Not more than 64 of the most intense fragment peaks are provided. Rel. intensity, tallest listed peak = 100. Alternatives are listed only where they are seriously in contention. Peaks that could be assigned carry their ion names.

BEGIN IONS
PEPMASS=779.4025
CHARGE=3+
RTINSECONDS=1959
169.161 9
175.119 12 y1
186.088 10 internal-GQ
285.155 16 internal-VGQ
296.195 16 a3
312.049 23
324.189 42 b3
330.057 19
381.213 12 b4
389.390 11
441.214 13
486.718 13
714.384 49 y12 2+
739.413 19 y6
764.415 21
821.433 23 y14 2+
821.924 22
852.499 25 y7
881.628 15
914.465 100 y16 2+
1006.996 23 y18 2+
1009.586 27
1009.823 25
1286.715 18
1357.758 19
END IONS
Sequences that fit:
* [Gln->pyro-Glu]-QLVGQGEDVAFEDILADIHKR - 0.90
Calculated monoisotopic mass: 2335.1808 Da
Mass error: +2.1 ppm
Explained intensity: 60%
Cleavages seen: 8 of 20
Neutral mass: 2335.186 Da

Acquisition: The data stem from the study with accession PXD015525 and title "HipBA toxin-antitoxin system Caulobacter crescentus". Sample from Caulobacter vibrioides NA1000. The sample: strain: NA1000; material: cells; genotype: wild type; time: exponential phase; medium: PYE; extract: SCX fraction, IMAC phosphopeptide enrichment. Enzyme: trypsin. How were the spectra acquired? On Q Exactive, using HCD.